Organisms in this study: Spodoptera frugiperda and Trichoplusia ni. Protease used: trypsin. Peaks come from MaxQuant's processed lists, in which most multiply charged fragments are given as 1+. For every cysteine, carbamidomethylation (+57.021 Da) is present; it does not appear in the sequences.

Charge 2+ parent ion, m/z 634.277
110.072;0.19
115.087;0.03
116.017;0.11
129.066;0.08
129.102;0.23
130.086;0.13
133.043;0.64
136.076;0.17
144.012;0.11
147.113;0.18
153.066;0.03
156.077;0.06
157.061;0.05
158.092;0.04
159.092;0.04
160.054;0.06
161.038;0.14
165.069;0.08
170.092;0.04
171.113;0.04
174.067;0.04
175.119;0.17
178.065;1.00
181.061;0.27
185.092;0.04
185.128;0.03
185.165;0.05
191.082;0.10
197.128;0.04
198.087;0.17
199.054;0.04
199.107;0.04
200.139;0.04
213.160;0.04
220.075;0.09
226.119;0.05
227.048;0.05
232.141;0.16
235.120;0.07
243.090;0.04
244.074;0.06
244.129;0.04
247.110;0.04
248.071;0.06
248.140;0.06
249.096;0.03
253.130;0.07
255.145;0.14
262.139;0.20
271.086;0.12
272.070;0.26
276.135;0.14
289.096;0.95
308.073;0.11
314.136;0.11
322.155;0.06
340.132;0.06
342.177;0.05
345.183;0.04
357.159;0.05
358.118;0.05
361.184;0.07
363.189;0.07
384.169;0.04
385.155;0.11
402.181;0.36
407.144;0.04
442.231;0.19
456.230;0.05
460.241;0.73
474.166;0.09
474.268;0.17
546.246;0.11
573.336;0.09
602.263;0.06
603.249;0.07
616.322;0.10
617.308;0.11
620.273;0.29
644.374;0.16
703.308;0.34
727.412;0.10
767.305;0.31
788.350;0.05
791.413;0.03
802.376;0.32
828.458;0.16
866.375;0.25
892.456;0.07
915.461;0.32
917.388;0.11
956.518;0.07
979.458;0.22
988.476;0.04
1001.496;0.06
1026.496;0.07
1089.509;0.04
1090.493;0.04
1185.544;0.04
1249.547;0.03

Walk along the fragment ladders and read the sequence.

Charge 2+ and m/z 634.277 put the neutral mass of the precursor at 1266.539 Da.

y-ion series, C-terminus onward, starting at 19.018 (water plus a proton):
y1 147.113: +128.095 = K
y2 262.139: +115.026 = D
y3 363.189: +101.050 = T
y4 460.241: +97.052 = P
y5 620.273: +160.032 = C(+57.02)
y6 767.305: +147.032 = M(+15.99)
y7 866.375: +99.070 = V
y8 979.458: +113.083 = L/I
The last y ion falls 288.09 short of MH+, which corresponds to a gap (could be C(+57.02) + Q, in either order)

b series read N-terminus first; origin at a proton (1.007):
b2 289.096: +288.089 = a gap (could be C(+57.02) + Q, in either order)
b3 402.181: +113.085 = L/I

Partial sequence: [288.089]LVM(ox)CPTDK. L is written for L/I.

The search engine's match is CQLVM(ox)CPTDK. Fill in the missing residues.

288.089: C(cam)Q, 288.089 by calculation
Peptide mass: 1266.541 Da (calculated).

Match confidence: firm
Annotated peaks: 289.096: b2; 460.241: y4; 133.043: a1; 402.181: b3; 703.308: y6-64; 802.376: y7-64; 915.461: y8-64; 767.305: y6; 620.273: y5; 272.070: b2-17; 866.375: y7; 129.102: y1-18; 979.458: y8; 262.139: y2; 442.231: y4-18; 147.113: y1; 130.086: y1-17; 271.086: b2-18; 314.136: int. PTD; 308.073: int. M(ox)C; 385.155: b3-17; 474.166: int. CPTD; 363.189: y3; 603.249: y5-17; 602.263: y5-18; 185.165: int. LV-28; 407.144: int. VM(ox)C; 384.169: b3-18; 1089.509: y9-18; 199.107: int. PT; 171.113: int. PT-28; 244.129: y2-18; 213.160: int. LV; 247.110: int. VM(ox); 1090.493: y9-17